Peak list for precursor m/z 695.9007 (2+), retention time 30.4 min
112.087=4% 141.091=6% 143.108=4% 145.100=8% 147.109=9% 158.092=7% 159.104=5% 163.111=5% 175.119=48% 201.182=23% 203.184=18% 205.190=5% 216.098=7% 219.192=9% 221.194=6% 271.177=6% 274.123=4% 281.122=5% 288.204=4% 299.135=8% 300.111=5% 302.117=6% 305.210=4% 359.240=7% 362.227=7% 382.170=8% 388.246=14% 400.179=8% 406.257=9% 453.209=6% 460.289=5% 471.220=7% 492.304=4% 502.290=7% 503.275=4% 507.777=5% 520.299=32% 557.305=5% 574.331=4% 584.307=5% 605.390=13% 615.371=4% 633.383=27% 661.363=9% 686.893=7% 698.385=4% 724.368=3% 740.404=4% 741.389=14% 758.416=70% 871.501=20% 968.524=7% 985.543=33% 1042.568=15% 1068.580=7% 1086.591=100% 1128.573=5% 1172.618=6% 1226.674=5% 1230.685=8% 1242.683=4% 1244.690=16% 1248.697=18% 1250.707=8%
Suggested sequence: (itraq8)-TNLPSNTALR
Reliability: very high, 99%
Modifications: an iTRAQ 8-plex tag on the N-terminus | Molecular formula: C52[13C]7H103N18[15N]O19 | Monoisotopic mass: 1389.7883 Da | Backbone bonds with an ion: 9 of 9 | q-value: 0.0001 | Neutral mass: 1389.787 Da | Order not fixed by the main ion series: none
Fragment annotation:
  112.087 immonium R-NH3
  158.092 y1-NH3
  175.119 y1
  216.098 internal NT
  271.177 y2-NH3
  281.122 internal PSN-H2O
  288.204 y2
  299.135 internal PSN
  359.240 y3
  400.179 internal PSNT
  406.257 b1
  460.289 y4
  471.220 internal PSNTA
  492.304 a2
  502.290 b2-H2O
  503.275 b2-NH3
  520.299 b2
  557.305 y5-NH3
  574.331 y5
  584.307 internal PSNTAL
  605.390 a3
  615.371 b3-H2O
  633.383 b3
  661.363 y6
  686.893 precursor-H2O^2
  740.404 y7-H2O
  741.389 y7-NH3
  758.416 y7
  871.501 y8
  968.524 y9-NH3
  985.543 y9

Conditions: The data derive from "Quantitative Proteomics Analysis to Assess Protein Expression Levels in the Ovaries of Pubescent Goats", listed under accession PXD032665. The sample was obtained from Capra hircus. Sample conditions: strain: Anhui white goat; material: ovary; itraq mix: prepubertal and pubertal ovaries. Digestion protease: trypsin. What were the spectra measured on? Q Exactive HF.